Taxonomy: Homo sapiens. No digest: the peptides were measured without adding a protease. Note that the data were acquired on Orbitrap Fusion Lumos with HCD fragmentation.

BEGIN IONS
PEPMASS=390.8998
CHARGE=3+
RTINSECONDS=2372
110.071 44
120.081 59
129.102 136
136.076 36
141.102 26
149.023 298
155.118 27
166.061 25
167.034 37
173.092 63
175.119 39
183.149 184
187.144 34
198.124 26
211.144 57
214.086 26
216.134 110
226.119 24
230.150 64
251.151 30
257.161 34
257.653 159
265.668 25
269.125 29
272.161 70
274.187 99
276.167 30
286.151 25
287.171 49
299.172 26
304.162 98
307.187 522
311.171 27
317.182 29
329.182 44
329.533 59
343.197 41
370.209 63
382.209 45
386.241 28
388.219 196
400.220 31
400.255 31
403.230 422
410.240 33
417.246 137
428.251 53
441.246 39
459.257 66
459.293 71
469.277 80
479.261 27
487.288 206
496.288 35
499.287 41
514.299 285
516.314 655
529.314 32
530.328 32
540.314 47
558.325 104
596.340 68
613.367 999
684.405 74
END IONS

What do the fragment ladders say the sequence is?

For the precursor at m/z 390.8998 in charge state 3+, the neutral mass is 1169.678 Da.

With water plus a proton (19.018) as the starting point, the y ladder from the C-terminus reads:
y2 274.187: +255.169 = a gap that fits R + V (order open)
y3 403.230: +129.043 = E
y4 516.314: +113.084 = L/I
y5 613.367: +97.053 = P
y6 684.405: +71.038 = A
MH+ minus the last y ion: 486.28 = residues not identified by this step

b ladder, read from the N-terminal end, beginning with a proton (1.007):
b2 216.134: +215.127 = a gap that fits K + S (order open)
b3 317.182: +101.048 = T
b4 388.219: +71.037 = A
b5 487.288: +99.069 = V
b6 558.325: +71.037 = A

Reading, N- to C-terminus: [215.127 Da]TAVAPLE[255.169 Da] (unresolved stretches are given as masses). Any L could be I.

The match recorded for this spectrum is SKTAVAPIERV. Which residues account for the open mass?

Gap 215.127 -> SK (215.127)
Gap 255.169 -> RV (255.170)
Total: 1169.677 Da calculated, 1169.678 Da from the precursor.

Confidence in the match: almost certain, 99%
Peak assignments:
173.092 int TA
183.149 int PI-CO
198.124 b2-H2O
211.144 int PI
216.134 b2
230.150 int KT
257.161 y2-NH3
272.161 int TAV
274.187 y2
286.151 int ER
299.172 b3-H2O
307.187 y5 2+
317.182 b3
343.197 int TAVA
370.209 b4-H2O
388.219 b4
400.255 int KTAV
403.230 y3
459.293 a5
469.277 b5-H2O
487.288 b5
496.288 int PIER
499.287 y4-NH3
516.314 y4
530.328 a6
540.314 b6-H2O
558.325 b6
596.340 y5-NH3
613.367 y5
684.405 y6